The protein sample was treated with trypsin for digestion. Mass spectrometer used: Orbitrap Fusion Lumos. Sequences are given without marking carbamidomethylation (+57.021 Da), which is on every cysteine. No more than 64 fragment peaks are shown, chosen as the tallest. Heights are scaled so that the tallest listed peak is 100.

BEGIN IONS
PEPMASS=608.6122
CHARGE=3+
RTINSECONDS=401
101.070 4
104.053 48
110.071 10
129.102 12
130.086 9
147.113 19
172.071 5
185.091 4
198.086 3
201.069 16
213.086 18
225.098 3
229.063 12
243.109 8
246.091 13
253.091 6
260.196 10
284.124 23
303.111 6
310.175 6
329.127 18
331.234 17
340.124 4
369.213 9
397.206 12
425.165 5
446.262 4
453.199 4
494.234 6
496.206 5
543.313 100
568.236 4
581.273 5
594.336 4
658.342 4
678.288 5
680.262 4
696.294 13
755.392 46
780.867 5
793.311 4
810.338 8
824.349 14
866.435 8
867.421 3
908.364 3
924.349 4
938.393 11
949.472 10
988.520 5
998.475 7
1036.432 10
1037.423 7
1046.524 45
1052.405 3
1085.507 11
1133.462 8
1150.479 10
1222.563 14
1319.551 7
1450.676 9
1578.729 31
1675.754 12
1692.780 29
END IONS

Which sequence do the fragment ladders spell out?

A precursor at m/z 608.6122 with charge 3+ means a neutral mass of 1822.815 Da.

Here is the y series, read from the C-terminus and starting from water plus a proton (19.018):
y1 147.113: +128.095 = K
y2 260.196: +113.083 = L/I
y3 331.234: +71.038 = A
y4 446.262: +115.028 = D
y5 543.313: +97.051 = P
y6 658.342: +115.029 = D
y7 755.392: +97.050 = P
y9 998.475: +243.083 = a mass that would fit D + Q, or E + N, or G + W
y10 1085.507: +87.032 = S
y11 1222.563: +137.056 = H
y13 1450.676: +228.113 = a mass that would fit D + L/I, or E + V, or M + P
y? 1578.729: +128.053 = a mass that would fit Q, or A + G
y? 1692.780: +114.051 = N
From: last y ion; to: whole peptide (MH+); difference: 131.04 = M

Reading the b ions from the N-terminus, with a proton (1.007) as the start:
b2 246.091: +245.084 = a mass that would fit M + N
b3 303.111: +57.020 = G

The complement of y 1450.676 lies 71.04 from b 303.111: A

Result: MNGA[gap 228.113]HS[gap 243.083]PDPDALK, incomplete where a mass is shown. L stands for leucine or isoleucine, which have the same mass.

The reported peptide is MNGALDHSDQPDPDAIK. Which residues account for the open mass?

228.113 = LD (calculated 228.111)
243.083 = DQ (calculated 243.086)
Peptide mass: 1822.816 Da (calculated).

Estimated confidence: firm, 99%
Fragment ions: y5 at 543.313 | M immonium at 104.053 | y7 at 755.392 | y15 at 1578.729 | y16 at 1692.780 | internal PDA at 284.124 | y1 at 147.113 | internal PD at 213.086 | y3 at 331.234 | y11 at 1222.563 | b2 at 246.091 | b2-NH3 at 229.063 | y16-NH3 at 1675.754 | internal PDAI at 397.206 | y1-H2O at 129.102 | y10 at 1085.507 | H immonium at 110.071 | y2 at 260.196 | y13 at 1450.676 | y1-NH3 at 130.086 | internal NGA at 243.109 | y9 at 998.475 | b3 at 303.111 | internal DH at 253.091 | internal PDPD at 425.165 | internal PDPDA at 496.206 | y15-H2O++ at 780.867 | internal NG at 172.071 | y6 at 658.342 | Q immonium at 101.070 | b9-NH3 at 924.349 | internal DHS at 340.124 | y4 at 446.262 | internal PD-CO at 185.091 | b10-NH3 at 1052.405 | internal HS at 225.098